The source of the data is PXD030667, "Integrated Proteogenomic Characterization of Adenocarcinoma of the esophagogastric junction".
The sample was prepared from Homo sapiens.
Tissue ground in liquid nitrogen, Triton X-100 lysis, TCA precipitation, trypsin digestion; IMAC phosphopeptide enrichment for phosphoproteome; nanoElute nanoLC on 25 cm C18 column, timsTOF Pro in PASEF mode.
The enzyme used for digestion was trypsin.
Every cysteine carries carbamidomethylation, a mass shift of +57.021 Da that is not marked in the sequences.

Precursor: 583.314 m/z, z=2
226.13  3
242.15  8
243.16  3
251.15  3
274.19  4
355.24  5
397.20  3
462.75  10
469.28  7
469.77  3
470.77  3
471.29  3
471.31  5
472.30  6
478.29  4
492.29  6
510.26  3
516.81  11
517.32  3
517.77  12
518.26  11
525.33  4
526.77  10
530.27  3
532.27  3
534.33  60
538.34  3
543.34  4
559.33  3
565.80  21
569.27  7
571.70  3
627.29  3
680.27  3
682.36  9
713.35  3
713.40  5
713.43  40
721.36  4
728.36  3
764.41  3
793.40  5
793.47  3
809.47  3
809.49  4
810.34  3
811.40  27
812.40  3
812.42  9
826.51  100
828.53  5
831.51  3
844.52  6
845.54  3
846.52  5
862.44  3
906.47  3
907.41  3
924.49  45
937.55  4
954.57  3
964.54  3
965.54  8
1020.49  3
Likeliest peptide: LQLELS(ph)KVR
P(correct): 99%
PTMs: phosphorylation on S6 | Molecular formula: C48H89N14O17P | Theoretical neutral mass: 1164.6268 Da | Bonds covered: 6 of 8 | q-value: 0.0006 | From protein: Prelamin-A/C (LMNA, P02545) | Protein positions: 102-110 | Species: Homo sapiens | Order not fixed by the main ion series: S6-K7, V8-R9
Labelled peaks: 826.51 [y7-H3PO4], 534.33 [parent-H3PO4 2+], 924.49 [y7], 713.43 [y6-H3PO4], 811.40 [y6], 517.77 [y8-H2O 2+], 518.26 [y8-NH3 2+], 526.77 [y8 2+], 462.75 [y7 2+], 682.36 [y5], 242.15 [b2], 569.27 [y4], 793.40 [y6-H2O], 471.31 [y4-H3PO4], 355.24 [b3], 274.19 [y2], 954.57 [y8-H3PO4], 906.47 [y7-H2O], 397.20 [y6-H2O 2+]